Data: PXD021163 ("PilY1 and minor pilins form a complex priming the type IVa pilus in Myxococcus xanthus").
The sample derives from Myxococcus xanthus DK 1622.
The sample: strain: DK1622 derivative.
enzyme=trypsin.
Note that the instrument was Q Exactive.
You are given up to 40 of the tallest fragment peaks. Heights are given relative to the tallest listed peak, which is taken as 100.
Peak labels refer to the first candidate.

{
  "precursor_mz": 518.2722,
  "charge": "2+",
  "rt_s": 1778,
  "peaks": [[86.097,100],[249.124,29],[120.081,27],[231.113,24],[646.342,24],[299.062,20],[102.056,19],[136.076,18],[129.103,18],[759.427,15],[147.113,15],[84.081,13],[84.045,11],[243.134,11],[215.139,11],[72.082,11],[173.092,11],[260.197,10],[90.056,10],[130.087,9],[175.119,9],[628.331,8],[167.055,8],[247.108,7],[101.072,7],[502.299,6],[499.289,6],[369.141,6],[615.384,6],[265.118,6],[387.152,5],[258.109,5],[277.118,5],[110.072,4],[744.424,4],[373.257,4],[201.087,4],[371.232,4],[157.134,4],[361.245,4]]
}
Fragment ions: Imm-E-H2O at 84.045, Imm-K-NH3 at 84.081, Imm-L/I at 86.097, Imm-Q at 101.072, a1 at 102.056, Imm-F at 120.081, y1-H2O at 129.103, y1-NH3 at 130.087, y1 at 147.113, int(LE-CO) at 215.139, int(LE) at 243.134, a2 at 249.124, int(EQ) at 258.109, y2 at 260.197, b2 at 277.118, int(EEQ-H2O) at 369.141, y3-NH3 at 371.232, int(EEQ) at 387.152, y4-H2O at 499.289, y5-H2O at 628.331, y5 at 646.342, y6 at 759.427
Putative IDs:
1. EFLEEQLK | 99%
Modified residues: none | Formula: C47H74N10O16 | Monoisotopic mass: 1034.5284 Da | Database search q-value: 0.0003